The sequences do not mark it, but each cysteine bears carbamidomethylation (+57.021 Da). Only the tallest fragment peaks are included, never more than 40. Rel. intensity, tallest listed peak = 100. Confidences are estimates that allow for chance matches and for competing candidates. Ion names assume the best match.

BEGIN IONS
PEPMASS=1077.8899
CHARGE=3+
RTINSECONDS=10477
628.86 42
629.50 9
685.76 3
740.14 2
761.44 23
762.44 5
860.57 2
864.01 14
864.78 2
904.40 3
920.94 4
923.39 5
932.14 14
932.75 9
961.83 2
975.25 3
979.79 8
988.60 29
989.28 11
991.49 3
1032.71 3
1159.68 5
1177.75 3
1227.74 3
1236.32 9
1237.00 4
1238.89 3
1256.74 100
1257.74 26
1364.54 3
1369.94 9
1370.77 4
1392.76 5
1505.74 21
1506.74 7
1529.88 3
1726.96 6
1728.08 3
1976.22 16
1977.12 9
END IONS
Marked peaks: 761.44 [y6], 860.57 [y7 +V], 1159.68 [y10 +PTT], 1256.74 [y11 +P], 628.86 [y11++], 1369.94 [y12 +L], 1726.96 [y15 +PLF], 864.01 [y15++], 991.49 [b9], 1505.74 [b13], 932.14 [b16++ +PLF], 1976.22 [b17 +L], 988.60 [b17++], 1236.32 [b22++], 979.79 [b17-H2O++], 762.44 [y6 iso1], 1257.74 [y11 iso1], 1370.77 [y12 iso1], 1506.74 [b13 iso1], 1728.08 [y15 iso1], 1977.12 [b17 iso1]
Peptide candidates:
  AEDASKFELCQLLPLFLPPTTVPSECLR: fairly high, 90%
Modified residues: only the fixed ones; Elemental formula: C145H231N35O44S2; Error: +3.8 ppm; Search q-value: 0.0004; Protein match: Neurochondrin (NCDN, Q2KJ97); Position in protein: 232-259; Order not shown by the fragments: A1-L9, C10-L13, P14-F16, P19-T21, P23-R28

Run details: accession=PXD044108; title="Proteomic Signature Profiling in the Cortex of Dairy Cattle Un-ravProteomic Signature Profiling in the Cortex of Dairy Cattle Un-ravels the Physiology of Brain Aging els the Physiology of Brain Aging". The analysed material came from Bos taurus. Enzyme: trypsin. Mass spectrometer: LTQ Orbitrap. Fragmentation method: CID. Fragment masses are of low resolution, good to about 0.5 m/z.